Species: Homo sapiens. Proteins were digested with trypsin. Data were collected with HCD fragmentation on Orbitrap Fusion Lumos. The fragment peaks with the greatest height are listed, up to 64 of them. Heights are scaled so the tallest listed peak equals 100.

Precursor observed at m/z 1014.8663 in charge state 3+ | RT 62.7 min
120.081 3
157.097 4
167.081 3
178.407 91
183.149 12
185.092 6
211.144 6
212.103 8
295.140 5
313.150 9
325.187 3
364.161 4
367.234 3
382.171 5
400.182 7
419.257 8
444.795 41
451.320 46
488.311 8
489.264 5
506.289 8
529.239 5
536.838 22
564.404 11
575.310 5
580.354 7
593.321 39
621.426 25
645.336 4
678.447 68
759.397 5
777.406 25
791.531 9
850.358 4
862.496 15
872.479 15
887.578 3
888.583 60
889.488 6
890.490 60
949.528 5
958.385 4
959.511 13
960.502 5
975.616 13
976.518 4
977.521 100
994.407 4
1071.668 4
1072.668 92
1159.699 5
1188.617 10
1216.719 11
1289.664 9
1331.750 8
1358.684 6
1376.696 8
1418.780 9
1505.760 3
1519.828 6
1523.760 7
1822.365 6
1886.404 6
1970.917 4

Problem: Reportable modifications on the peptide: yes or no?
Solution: Yes: a TMTpro tag on the N-terminus and a TMTpro tag on K25.

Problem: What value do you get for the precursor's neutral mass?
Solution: The expression (m/z − 1.00728) × 3 evaluates to 3041.577 Da.

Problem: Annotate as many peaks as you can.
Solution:
- y(1) +K[+304.2071], 451.320
- y(2) +I, 564.404
- y(3) +G, 621.426
- y(4) +G, 678.447
- y(5) +L, 791.531
- y(6) +P, 888.583
- y(6)++, 444.795
- y(7) +S, 975.616
- y(7)++, 488.311
- y(8) +P, 1072.668
- y(8)++, 536.838
- y(9) +S, 1159.699
- y(9)++, 580.354
- y(10) +G, 1216.719
- y(11) +D, 1331.750
- y(12) +S, 1418.780
- y(13) +T, 1519.828
- b(1) +[+304.2071]-N, 419.257
- b(2) +S, 506.289
- b(3) +S, 593.321
- b(5) +PS, 777.406
- b(6) +I, 890.490
- b(7) +S, 977.521
- b(9) +PN, 1188.617
- b(10) +T, 1289.664
- b(11) +S, 1376.696
- b(12) +F, 1523.760
- b(17), 1970.917
- b(2)-NH3, 489.264
- b(3)-H2O, 575.310
- b(5)-H2O, 759.397
- b(6)-H2O, 872.479
- b(7)-H2O, 959.511
- b(7)-NH3, 960.502
- b(11)-H2O, 1358.684
- b(12)-H2O, 1505.760
- a(6), 862.496
- a(7), 949.528
- int SP-CO, 157.097
- int SP-H2O, 167.081
- int PL-CO, 183.149
- int SP, 185.092
- int PL, 211.144
- int PN, 212.103
- int PNT-H2O, 295.140
- int PNT, 313.150
- int PLGG, 325.187
- int SPNT, 400.182
- imm(F), 120.081

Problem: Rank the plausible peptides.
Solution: [+304.2071]-NSSPSISPNTSFTSDGSPSPLGGIK[+304.2071] [confident, 99%]

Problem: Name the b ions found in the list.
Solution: b1, b2, b3, b5, b6, b7, b9, b10, b11, b12 and b17.